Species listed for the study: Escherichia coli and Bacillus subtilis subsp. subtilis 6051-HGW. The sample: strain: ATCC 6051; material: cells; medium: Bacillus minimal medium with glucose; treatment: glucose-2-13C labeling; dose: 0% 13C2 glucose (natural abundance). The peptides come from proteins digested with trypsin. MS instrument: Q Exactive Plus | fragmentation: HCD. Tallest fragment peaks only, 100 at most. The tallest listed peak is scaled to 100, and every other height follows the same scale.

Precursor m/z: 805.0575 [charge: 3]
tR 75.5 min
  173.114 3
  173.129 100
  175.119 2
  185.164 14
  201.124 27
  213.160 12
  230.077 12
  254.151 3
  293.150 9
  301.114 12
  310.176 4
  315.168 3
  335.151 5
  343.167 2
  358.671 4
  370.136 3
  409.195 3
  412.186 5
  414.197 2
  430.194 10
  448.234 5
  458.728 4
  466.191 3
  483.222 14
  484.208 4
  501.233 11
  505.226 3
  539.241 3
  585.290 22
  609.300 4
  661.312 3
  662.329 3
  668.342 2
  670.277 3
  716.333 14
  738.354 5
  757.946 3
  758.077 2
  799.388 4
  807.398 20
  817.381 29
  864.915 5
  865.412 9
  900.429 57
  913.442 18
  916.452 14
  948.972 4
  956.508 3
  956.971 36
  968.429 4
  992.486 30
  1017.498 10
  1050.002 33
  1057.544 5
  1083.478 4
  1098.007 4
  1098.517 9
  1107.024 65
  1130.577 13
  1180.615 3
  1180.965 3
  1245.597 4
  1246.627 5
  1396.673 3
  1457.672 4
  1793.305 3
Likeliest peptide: SINDAIADRPDDLTVTMHIC[Carbamidomethyl]R (99%)
Monoisotopic mass: 2412.1526 Da
Precursor error: -0.8 ppm
Cleavages seen: 18 of 20
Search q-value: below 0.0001
Protein match: Uncharacterized protein YxjG (yxjG, P42318)
Residues: 232-252
Precursor neutral mass: 2412.151 Da
Assigned peaks: 173.129 -> a(2), 175.119 -> y(1), 201.124 -> b(2), 230.077 -> internal ND, 293.150 -> y(4)++, 301.114 -> internal NDA, 315.168 -> b(3), 335.151 -> y(2), 358.671 -> y(5)++, 409.195 -> y(6)++, 412.186 -> b(4)-H2O, 414.197 -> internal INDA, 430.194 -> b(4), 448.234 -> y(3), 458.728 -> y(7)++, 483.222 -> b(5)-H2O, 484.208 -> b(5)-NH3, 501.233 -> b(5), 585.290 -> y(4), 716.333 -> y(5), 738.354 -> y(19)+++, 799.388 -> prec-NH3+++, 807.398 -> y(13)++, 817.381 -> y(6), 864.915 -> y(14)++, 865.412 -> y(14)++ isotope, 900.429 -> y(15)++, 916.452 -> y(7), 956.971 -> y(16)++, 992.486 -> y(17)++, 1017.498 -> y(8), 1050.002 -> y(18)++, 1098.007 -> y(19)-H2O++, 1098.517 -> y(19)-NH3++, 1107.024 -> y(19)++, 1130.577 -> y(9), 1245.597 -> y(10), 1396.673 -> b(13), 1457.672 -> y(12)